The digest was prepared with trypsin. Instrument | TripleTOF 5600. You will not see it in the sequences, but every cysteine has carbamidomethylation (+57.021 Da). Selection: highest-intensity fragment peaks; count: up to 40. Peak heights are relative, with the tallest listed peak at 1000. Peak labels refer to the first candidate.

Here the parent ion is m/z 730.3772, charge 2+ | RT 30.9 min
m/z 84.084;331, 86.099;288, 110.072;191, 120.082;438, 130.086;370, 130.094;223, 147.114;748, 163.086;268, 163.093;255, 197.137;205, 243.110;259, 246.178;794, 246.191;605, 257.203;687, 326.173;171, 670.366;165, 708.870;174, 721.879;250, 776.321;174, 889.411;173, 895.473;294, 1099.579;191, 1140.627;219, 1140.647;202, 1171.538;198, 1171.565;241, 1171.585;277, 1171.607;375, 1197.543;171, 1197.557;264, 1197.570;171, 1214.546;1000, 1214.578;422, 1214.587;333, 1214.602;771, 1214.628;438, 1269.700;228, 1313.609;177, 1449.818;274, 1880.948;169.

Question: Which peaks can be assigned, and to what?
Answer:
147.114 y1 +K
246.178 y2 +V
1140.647 y10
1269.700 y11 +E
776.321 b6
889.411 b7 +L
1214.578 b10 +PLD
130.086 y1-NH3
1197.557 b10-NH3
163.086 a1
721.879 parent-NH3++
326.173 int PLD
86.099 immonium L/I
120.082 immonium F

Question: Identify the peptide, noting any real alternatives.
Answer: (+43.01)-FENGERLPLDVK
How sure: fairly high, 90%
Other possibilities: n/a

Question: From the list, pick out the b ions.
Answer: b6, b7 and b10.

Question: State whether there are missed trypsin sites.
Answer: 1, on the C-terminal side of R6.

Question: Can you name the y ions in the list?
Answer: y1, y2, y10 and y11.

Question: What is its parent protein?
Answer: Co-chaperonin GroES (groES, A0A2U8NMM5), residues 55 to 66.